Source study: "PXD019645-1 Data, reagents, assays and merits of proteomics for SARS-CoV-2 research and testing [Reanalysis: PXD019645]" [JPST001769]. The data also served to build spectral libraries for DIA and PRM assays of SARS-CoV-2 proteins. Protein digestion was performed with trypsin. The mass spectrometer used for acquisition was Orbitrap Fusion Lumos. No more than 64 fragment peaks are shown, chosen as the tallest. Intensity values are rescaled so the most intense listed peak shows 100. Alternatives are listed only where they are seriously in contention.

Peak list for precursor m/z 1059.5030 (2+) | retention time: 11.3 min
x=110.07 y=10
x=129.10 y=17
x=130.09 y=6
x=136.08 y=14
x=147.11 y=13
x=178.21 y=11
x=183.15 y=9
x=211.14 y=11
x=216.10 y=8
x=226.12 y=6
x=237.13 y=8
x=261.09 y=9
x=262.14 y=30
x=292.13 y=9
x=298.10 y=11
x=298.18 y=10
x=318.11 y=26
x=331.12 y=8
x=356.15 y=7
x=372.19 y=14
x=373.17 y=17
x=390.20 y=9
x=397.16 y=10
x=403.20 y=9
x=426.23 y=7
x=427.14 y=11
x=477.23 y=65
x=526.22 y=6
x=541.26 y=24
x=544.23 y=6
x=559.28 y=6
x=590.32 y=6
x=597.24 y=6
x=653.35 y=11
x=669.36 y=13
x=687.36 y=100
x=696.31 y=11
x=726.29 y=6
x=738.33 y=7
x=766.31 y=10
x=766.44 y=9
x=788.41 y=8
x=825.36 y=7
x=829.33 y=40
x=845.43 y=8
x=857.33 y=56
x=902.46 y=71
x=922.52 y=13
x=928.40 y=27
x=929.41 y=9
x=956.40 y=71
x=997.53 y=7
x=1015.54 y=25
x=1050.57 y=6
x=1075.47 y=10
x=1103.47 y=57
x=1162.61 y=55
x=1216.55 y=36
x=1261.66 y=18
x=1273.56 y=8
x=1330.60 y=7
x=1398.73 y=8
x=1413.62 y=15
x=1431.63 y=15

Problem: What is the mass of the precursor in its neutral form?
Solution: 2116.991 Da, which is the difference m/z − 1.00728 multiplied by 2.

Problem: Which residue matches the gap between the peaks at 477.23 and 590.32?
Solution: Observed 113.09, residue mass 113.08, matched to leucine or isoleucine (L/I).

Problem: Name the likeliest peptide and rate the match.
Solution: MEGLEC[Carbamidomethyl]HVFIGGTPLSQDK
ID confidence: very strong, 99%
Other candidates: none found

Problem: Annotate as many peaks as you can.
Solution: y1+ +K at 147.11, y2+ +D at 262.14, y3+ +Q at 390.20, y4+ +S at 477.23, y5+ +L at 590.32, y6+ +P at 687.36, y7+ +T at 788.41, y8+ +G at 845.43, y9+ +G at 902.46, y10+ +I at 1015.54, y11+ +F at 1162.61, y12+ +V at 1261.66, y13+ +H at 1398.73, b2+ +ME at 261.09, b3+ +G at 318.11, b7+ at 857.33, b8+ +V at 956.40, b9+ +F at 1103.47, b10+ +I at 1216.55, b11+ +G at 1273.56, b12+ +G at 1330.60, b13+ +T at 1431.63, y1-H2O+ at 129.10, y1-NH3+ at 130.09, y3-H2O+ at 372.19, y3-NH3+ at 373.17, y6-H2O+ at 669.36, y10-H2O+ at 997.53, b13-H2O+ at 1413.62, a7+ at 829.33, a8+ at 928.40, a9+ at 1075.47, int PL-CO at 183.15, int PL at 211.14, int SQ at 216.10, int HV at 237.13, int C[Carbamidomethyl]H at 298.10, int PLS at 298.18, int SQD at 331.12, int C[Carbamidomethyl]HV at 397.16, int PLSQ at 426.23, int EC[Carbamidomethyl]H at 427.14, int PLSQD at 541.26, int C[Carbamidomethyl]HVF at 544.23, imm. H at 110.07

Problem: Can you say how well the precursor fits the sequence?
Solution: Error in ppm: -0.3 (calculated m/z 1059.5034).

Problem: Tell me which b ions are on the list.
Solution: b2, b3, b7, b8, b9, b10, b11, b12 and b13.